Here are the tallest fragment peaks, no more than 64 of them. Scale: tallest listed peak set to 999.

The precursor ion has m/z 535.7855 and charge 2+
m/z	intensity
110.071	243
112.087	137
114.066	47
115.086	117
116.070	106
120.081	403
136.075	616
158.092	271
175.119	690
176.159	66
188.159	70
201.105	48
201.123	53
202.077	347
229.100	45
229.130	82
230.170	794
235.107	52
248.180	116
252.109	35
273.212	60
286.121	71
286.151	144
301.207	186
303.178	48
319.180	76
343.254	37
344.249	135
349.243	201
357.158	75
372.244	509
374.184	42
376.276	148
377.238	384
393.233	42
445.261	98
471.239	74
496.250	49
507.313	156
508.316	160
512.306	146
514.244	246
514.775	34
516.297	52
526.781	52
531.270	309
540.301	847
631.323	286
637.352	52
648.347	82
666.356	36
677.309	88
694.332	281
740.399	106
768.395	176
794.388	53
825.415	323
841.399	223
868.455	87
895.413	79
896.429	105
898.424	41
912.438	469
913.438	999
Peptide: [TMT6plex]-FYPMGAR
Confidence in the match: 99%
Mods: a TMT 6/10/11-plex tag on the N-terminus; Molecular formula: C47[13C]4H76N11[15N]O11S; Theoretical neutral mass: 1069.5582 Da; Precursor error: -1.6 ppm; Matched intensity: 54%; Backbone bonds with an ion: 6 of 6; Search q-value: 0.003; Stretches of unproven order: none
What each peak is:
110.071	243	unassigned
112.087	137	immonium R-NH3
114.066	47	unassigned
115.086	117	unassigned
116.070	106	unassigned
120.081	403	immonium F
136.075	616	immonium Y
158.092	271	y1-NH3
175.119	690	y1
176.159	66	unassigned
188.159	70	unassigned
201.105	48	PM-CO internal
201.123	53	unassigned
202.077	347	unassigned
229.100	45	PM internal
229.130	82	y2-NH3
230.170	794	intact tag
235.107	52	unassigned
248.180	116	unassigned
252.109	35	unassigned
273.212	60	unassigned
286.121	71	PMG internal
286.151	144	y3-NH3
301.207	186	unassigned
303.178	48	y3
319.180	76	unassigned
343.254	37	unassigned
344.249	135	unassigned
349.243	201	a1
357.158	75	PMGA internal
372.244	509	unassigned
374.184	42	unassigned
376.276	148	unassigned
377.238	384	b1
393.233	42	unassigned
445.261	98	unassigned
471.239	74	unassigned
496.250	49	unassigned
507.313	156	unassigned
508.316	160	unassigned
512.306	146	a2
514.244	246	y5-NH3
514.775	34	unassigned
516.297	52	unassigned
526.781	52	p-H2O²⁺
531.270	309	y5
540.301	847	b2
631.323	286	unassigned
637.352	52	b3
648.347	82	unassigned
666.356	36	unassigned
677.309	88	y6-NH3
694.332	281	y6
740.399	106	a4
768.395	176	b4
794.388	53	unassigned
825.415	323	b5
841.399	223	unassigned
868.455	87	unassigned
895.413	79	unassigned
896.429	105	unassigned
898.424	41	unassigned
912.438	469	unassigned
913.438	999	unassigned

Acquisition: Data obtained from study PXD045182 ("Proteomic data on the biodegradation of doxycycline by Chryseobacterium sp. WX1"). The sample was taken from Chryseobacterium sp. P567. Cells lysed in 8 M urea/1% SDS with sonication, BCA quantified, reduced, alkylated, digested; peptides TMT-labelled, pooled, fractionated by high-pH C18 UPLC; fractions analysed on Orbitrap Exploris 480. The sample: strain: WX1; material: cells; time: 24 h; medium: doxycycline degradation medium. The enzyme used for digestion was trypsin. Mass spectrometer Orbitrap Exploris 480, fragmentation HCD.